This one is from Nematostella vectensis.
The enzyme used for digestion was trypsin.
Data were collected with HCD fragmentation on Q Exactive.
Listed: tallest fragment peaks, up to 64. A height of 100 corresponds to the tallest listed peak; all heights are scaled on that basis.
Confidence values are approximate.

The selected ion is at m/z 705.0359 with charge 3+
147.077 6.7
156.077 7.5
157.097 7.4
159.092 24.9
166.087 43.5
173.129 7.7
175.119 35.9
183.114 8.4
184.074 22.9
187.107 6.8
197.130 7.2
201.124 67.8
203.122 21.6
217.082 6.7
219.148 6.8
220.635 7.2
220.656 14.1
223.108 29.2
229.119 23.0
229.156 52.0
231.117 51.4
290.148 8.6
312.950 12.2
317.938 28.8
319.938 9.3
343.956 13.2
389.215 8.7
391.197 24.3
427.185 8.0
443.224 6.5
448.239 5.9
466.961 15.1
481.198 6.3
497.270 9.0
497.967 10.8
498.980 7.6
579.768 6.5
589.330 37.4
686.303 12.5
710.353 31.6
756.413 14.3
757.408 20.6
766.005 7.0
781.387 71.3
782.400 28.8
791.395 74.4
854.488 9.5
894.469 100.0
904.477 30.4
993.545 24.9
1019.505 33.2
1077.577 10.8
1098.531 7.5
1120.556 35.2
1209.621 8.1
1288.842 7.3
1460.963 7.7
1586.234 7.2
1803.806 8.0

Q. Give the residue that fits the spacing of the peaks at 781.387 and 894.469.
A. The difference is 113.082, which corresponds to leucine or isoleucine (L/I), residue mass 113.084.

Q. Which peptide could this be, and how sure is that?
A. (pyro)-QREEALALVTDLSDSLVDR (prob. 99%)

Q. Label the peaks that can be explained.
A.
175.12,y1
290.15,y2
389.22,y3
589.33,y5
791.40,y7
904.48,y8
1019.51,y9
1120.56,y10
710.35,b6
781.39,b7
391.20,b7(2+)
894.47,b8
993.55,b9
497.27,b9(2+)
1209.62,b11
1077.58,b10-NH3
173.13,int VT-CO
183.11,int VT-H2O
201.12,int VT
217.08,int TD
229.12,int DL